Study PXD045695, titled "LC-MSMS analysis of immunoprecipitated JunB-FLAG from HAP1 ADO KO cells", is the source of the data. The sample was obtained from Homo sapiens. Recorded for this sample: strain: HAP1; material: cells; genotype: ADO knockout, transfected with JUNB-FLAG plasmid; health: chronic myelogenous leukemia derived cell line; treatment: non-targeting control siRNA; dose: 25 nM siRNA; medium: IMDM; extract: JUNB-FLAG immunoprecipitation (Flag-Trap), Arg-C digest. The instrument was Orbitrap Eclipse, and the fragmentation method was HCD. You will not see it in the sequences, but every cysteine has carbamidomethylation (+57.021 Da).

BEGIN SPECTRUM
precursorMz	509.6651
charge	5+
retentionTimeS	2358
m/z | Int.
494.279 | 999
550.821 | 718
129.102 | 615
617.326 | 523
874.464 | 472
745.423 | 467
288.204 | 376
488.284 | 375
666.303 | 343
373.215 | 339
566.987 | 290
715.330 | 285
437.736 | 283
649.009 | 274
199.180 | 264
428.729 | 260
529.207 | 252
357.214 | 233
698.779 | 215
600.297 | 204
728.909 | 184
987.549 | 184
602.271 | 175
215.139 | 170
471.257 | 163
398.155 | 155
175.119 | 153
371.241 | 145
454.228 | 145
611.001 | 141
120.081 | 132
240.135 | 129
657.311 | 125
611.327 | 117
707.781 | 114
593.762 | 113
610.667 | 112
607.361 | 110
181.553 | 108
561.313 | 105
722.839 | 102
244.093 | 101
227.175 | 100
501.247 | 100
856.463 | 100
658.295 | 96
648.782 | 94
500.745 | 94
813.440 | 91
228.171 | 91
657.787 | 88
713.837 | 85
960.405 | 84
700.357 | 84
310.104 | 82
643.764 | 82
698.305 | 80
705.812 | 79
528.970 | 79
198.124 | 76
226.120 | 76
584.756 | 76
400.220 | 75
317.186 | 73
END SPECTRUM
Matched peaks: 175.119 = y1 +R; 288.204 = y2 +L; 488.284 = y4 +AE; 617.326 = y5 +E; 745.423 = y6 +K; 373.215 = y6^2; 874.464 = y7 +E; 437.736 = y7^2; 987.549 = y8 +L; 494.279 = y8^2; 550.821 = y9^2 +L; 607.361 = y10^2 +I; 728.909 = y12^2 +DQ; 528.970 = y13^3 +K; 566.987 = y14^3 +N; 610.667 = y15^3 +M; 649.009 = y16^3 +D; 228.171 = b2 +KV; 357.214 = b3 +E; 471.257 = b4 +N; 600.297 = b5 +E; 715.330 = b6 +D; 960.405 = b8 +MN; 602.271 = b10^2 +KD; 666.303 = b11^2 +Q; 722.839 = b12^2 +I; 400.220 = y3-17; 856.463 = y7-18; 428.729 = y7-18^2; 454.228 = b4-17; 698.305 = b6-17; 593.762 = b10-17^2; 657.787 = b11-17^2; 713.837 = b12-18^2; 199.180 = int(IL-28); 227.175 = int(IL); 244.093 = int(EN); 611.001 = y15^3 13C
Best match: KVENEDMNKDQILLEKEAELR
Confidence in the match: 99%
Mods: none
Elemental formula: C107H182N30O39S
Monoisotopic mass: 2543.2901 Da
Intensity explained: 72%
Cleavages seen: 18 of 20
Protein's organism: Homo sapiens
Stretches of unproven order: K1-V2, A18-E19